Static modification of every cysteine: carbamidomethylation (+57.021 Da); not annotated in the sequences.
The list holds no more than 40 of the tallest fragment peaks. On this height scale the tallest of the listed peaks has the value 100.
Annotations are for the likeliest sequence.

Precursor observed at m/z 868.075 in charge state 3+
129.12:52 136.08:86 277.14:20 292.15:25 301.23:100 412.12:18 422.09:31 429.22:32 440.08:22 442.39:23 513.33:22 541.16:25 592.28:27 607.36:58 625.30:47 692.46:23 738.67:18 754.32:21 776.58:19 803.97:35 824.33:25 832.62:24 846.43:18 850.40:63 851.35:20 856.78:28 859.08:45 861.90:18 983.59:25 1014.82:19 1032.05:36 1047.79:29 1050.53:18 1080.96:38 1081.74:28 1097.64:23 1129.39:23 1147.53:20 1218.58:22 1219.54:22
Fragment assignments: 1147.53 (y9), 1218.58 (y10), 754.32 (y12++), 1080.96 (y18++), 442.39 (b4), 983.59 (b9), 129.12 (y1-H2O), 277.14 (a3), 513.33 (a5)
Best hit: GCSHVSVQQLCKASCLCHTEIK [0.85]; alternatively another sequence or form [0.15]
PTMs: only the fixed ones
Formula: C105H176N34O35S4
Source protein: Cysteine rich secretory protein 1 (CRISP1, A0A8D0S0L0)
Cleavage: one end was not made by the enzyme

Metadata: Sample source (organism): Sus scrofa domesticus. The study asks which proteins in seminal plasma extracellular vesicles relate to sperm motility in boars. Eight Duroc boars were split into high and low sperm motility groups (four each), and vesicle proteomes were compared by label-free LC-MS/MS alongside whole-transcriptome sequencing. Conditions of this sample: strain: Duroc; material: seminal plasma extracellular vesicles; method: nano-LC C18, Orbitrap Fusion Lumos, positive mode, data-dependent acquisition. Digestion was done with trypsin. The spectra were recorded with HCD fragmentation. Fragments were measured at unit resolution, so match them within 0.5 m/z.